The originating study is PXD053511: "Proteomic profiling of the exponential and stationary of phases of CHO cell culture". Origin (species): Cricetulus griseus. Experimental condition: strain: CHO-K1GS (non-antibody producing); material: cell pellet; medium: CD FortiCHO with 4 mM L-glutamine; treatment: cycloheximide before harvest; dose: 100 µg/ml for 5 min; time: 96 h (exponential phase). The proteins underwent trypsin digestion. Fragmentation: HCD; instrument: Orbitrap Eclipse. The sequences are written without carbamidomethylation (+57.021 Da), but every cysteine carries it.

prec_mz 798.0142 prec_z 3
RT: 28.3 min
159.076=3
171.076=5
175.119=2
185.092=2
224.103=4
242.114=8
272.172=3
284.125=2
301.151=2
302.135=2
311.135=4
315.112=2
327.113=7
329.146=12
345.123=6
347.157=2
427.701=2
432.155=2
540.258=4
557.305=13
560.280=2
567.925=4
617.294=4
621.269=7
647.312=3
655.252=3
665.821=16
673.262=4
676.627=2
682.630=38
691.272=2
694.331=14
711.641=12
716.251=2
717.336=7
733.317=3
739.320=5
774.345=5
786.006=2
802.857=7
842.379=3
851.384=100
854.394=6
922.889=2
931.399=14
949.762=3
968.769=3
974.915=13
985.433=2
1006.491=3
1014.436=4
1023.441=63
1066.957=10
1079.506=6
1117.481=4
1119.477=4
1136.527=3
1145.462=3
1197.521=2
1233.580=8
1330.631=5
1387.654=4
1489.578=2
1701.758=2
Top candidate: ASTSPSCPGCGPPGPGAHCPSTPR
Estimated confidence: very strong, 99%
Alternatives: none close
Modifications: only the fixed ones
Molecular formula: C96H150N32O34S3
Calculated mass: 2391.0154 Da
Intensity explained: 78%
Backbone bonds with an ion: 18 of 23
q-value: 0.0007
Species: Cricetulus griseus
Neutral mass: 2391.021 Da
Peptide ends: one end was not made by the enzyme
Order taken from the database: A1-S2, P15-A17, P20-T22
Ion assignments:
  851.384 y(17)^2
  1023.441 y(20)^2
  665.821 y(13)^2
  931.399 y(18)^2
  694.331 y(14)^2
  974.915 y(19)^2
  557.305 y(5)
  329.146 b(4)-18
  711.641 y(21)^3
  1066.957 y(21)^2
  242.114 b(3)-18
  1233.580 y(12)
  327.113 int PSC-18
  802.857 y(16)^2
  717.336 y(6)
  1079.506 y(10)
  345.123 int PSC
  854.394 y(7)
  774.345 y(15)^2
  1330.631 y(13)
  540.258 y(10)^2
  617.294 y(12)^2
  1117.481 y(22)^2
  673.262 b(7)-18
  1014.436 y(20)-18^2
  1387.654 y(14)
  272.172 y(2)
  159.076 b(2)
  1136.527 y(11)
  842.379 y(17)-18^2
  922.889 y(18)-17^2
  347.157 b(4)
  315.112 int CPG
  185.092 int SP
  1701.758 y(17)
  427.701 y(7)^2
  691.272 b(7)
  432.155 int SPSC
  175.119 y(1)